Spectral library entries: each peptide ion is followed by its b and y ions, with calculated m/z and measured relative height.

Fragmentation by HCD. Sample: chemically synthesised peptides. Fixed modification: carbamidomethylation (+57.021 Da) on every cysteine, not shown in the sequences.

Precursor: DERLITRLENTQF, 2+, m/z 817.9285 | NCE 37
166.086 / 70 <y1>
245.077 / 100 <b2>
294.145 / 50 <y2>
395.193 / 20 <y3>
401.178 / 130 <b3>
442.751 / 60 <b7^2>
499.293 / 20 <b8^2>
514.262 / 40 <b4>
563.814 / 110 <b9^2>
620.836 / 30 <b10^2>
627.346 / 90 <b5>
671.360 / 40 <b11^2>
695.894 / 240 <y11^2>
728.394 / 40 <b6>
735.389 / 70 <b12^2>
760.415 / 1000 <y12^2>
907.463 / 20 <y7>
1008.511 / 80 <y8>
1121.595 / 90 <y9>
1126.621 / 20 <b9>
1234.679 / 100 <y10>

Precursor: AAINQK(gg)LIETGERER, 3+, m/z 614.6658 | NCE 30
143.081 / 70 <b2>
175.119 / 60 <y1>
230.635 / 10 <y3^2>
256.166 / 50 <b3>
370.208 / 20 <b4>
374.191 / 60 <y6^2>
438.712 / 50 <y7^2>
495.254 / 100 <y8^2>
498.267 / 20 <b5>
548.311 / 10 <b9^2>
551.796 / 200 <y9^2>
672.865 / 250 <y10^2>
736.894 / 290 <y11^2>
747.374 / 20 <y6>
793.916 / 1000 <y12^2>
850.458 / 270 <y13^2>
885.977 / 40 <y14^2>

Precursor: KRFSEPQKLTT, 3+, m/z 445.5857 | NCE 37
120.066 / 1000 <y1>
221.113 / 224 <y2>
260.156 / 61 <b4^2>
285.203 / 122 <b2>
344.205 / 204 <y6^2>
373.203 / 204 <b6^2>
432.272 / 82 <b3>
462.292 / 204 <y4>
501.280 / 204 <b8^2>
519.304 / 143 <b4>
557.822 / 122 <b9^2>
590.351 / 122 <y5>
648.346 / 714 <b5>
687.404 / 163 <y6>
745.399 / 82 <b6>
873.458 / 429 <b7>

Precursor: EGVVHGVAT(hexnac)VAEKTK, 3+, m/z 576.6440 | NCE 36
147.113 / 210 <y1>
187.071 / 410 <b2>
248.160 / 790 <y2>
286.140 / 1000 <b3>
376.255 / 470 <y3>
385.208 / 150 <b4>
505.298 / 310 <y4>
522.267 / 670 <b5>
575.322 / 140 <y9^2>
576.335 / 660 <y5>
579.289 / 380 <b6>
675.404 / 230 <y6>
678.357 / 410 <b7>
749.394 / 230 <b8>

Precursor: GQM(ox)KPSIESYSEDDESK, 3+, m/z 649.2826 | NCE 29
147.113 / 40 <y1>
186.087 / 220 <b2>
234.145 / 130 <y2>
333.123 / 80 <b3>
363.187 / 70 <y3>
379.697 / 30 <b7^2>
405.162 / 40 <y7^2>
444.218 / 60 <b8^2>
461.218 / 40 <b4>
478.214 / 90 <y4>
486.693 / 80 <y8^2>
487.734 / 80 <b9^2>
558.270 / 10 <b5>
569.266 / 10 <b10^2>
593.241 / 230 <y5>
612.782 / 10 <b11^2>
645.302 / 80 <b6>
722.284 / 290 <y6>
743.315 / 40 <y13^2>
758.387 / 150 <b7>
807.362 / 50 <y14^2>
809.316 / 1000 <y7>
880.880 / 160 <y15^2>
887.429 / 120 <b8>
972.379 / 310 <y8>
974.461 / 130 <b9>
1059.411 / 390 <y9>
1137.525 / 10 <b10>
1188.454 / 110 <y10>
1485.623 / 50 <y13>

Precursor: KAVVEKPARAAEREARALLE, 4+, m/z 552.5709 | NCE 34
148.060 / 110 <y1>
200.139 / 40 <b2>
261.145 / 20 <y2>
299.208 / 20 <b3>
479.277 / 40 <y8^2>
518.290 / 30 <y14^3>
527.319 / 10 <b5>
543.799 / 20 <y9^2>
560.988 / 240 <y15^3>
604.003 / 110 <y16^3>
637.025 / 340 <y17^3>
670.048 / 640 <y18^3>
672.404 / 20 <y6>
693.727 / 1000 <y19^3>
768.436 / 60 <b14^2>
776.931 / 30 <y14^2>
801.446 / 10 <y7>